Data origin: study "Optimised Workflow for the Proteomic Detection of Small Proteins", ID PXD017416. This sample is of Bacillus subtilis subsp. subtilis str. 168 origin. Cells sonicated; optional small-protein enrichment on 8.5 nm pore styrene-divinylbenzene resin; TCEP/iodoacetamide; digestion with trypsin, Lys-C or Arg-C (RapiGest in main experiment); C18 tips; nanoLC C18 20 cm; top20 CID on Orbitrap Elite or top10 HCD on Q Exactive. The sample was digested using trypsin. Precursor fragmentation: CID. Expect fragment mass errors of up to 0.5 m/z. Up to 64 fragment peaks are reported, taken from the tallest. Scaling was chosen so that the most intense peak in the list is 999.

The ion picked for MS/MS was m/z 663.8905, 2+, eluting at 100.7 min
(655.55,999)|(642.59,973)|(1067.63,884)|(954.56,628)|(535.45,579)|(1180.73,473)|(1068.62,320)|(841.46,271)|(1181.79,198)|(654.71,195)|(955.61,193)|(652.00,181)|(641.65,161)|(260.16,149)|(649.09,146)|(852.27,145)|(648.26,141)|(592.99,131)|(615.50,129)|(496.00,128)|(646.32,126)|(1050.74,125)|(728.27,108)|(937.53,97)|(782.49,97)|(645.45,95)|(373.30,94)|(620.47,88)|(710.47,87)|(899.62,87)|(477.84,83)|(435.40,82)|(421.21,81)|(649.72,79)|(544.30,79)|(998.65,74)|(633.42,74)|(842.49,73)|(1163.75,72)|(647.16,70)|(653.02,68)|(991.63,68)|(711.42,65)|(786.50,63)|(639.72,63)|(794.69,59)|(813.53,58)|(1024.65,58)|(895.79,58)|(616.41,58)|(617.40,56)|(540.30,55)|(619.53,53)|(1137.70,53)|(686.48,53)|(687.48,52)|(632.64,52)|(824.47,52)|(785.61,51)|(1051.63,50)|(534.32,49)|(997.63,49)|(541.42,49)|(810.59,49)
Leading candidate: (carb)-VDAERNLLLIK (prob. 0.85)
PTMs: carbamylation on the N-terminus; Calculated mass: 1325.7667 Da; Precursor error: -0.2 ppm; Matched intensity: 46%; Bonds covered: 9 of 10; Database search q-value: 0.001
What each peak is: 260.16 -> y2 | 373.30 -> y3 | 421.21 -> b7^2+ | 435.40 -> y7^2+ | 477.84 -> b8^2+ | 535.45 -> y9^2+ | 592.99 -> y10^2+ | 728.27 -> b6 | 813.53 -> a7 | 824.47 -> b7-NH3 | 841.46 -> b7 | 842.49 -> b7 isotope | 937.53 -> b8-NH3 | 954.56 -> b8 | 955.61 -> b8 isotope | 998.65 -> y8 | 1067.63 -> b9 | 1068.62 -> b9 isotope | 1163.75 -> b10-NH3 | 1180.73 -> b10 | 1181.79 -> b10 isotope